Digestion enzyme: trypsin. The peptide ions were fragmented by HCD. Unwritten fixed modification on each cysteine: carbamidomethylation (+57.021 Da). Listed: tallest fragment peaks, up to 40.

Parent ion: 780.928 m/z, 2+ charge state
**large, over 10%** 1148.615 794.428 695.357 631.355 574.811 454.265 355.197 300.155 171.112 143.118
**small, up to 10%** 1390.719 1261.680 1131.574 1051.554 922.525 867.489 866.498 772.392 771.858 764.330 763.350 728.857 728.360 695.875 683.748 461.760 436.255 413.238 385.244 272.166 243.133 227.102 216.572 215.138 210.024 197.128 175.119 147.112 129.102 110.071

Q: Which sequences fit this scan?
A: {"AVEIPEKVPHSQAR": "confident, 99%"}

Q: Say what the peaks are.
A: 175.119 is y1 +R, 695.357 is y6, 794.428 is y7 +V, 922.525 is y8 +K, 461.760 is y8^2, 1051.554 is y9 +E, 1148.615 is y10 +P, 574.811 is y10^2, 631.355 is y11^2 +I, 695.875 is y12^2 +E, 171.112 is b2 +AV, 300.155 is b3 +E, 413.238 is b4 +I, 866.498 is b8, 143.118 is a2, 385.244 is a4, 197.128 is internal VP, 215.138 is internal EI-28, 227.102 is internal PE, 243.133 is internal EI, 355.197 is internal PEK, 454.265 is internal PEKV, 110.071 is imm H

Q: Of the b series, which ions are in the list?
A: b2, b3, b4 and b8.

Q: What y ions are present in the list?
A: y1, y6, y7, y8, y9, y10, y11 and y12.

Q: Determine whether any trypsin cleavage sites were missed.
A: 1, namely after K7.

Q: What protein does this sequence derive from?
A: sn-1-specific diacylglycerol lipase ABHD11 (Abhd11, Q8K4F5), residues 178 to 191.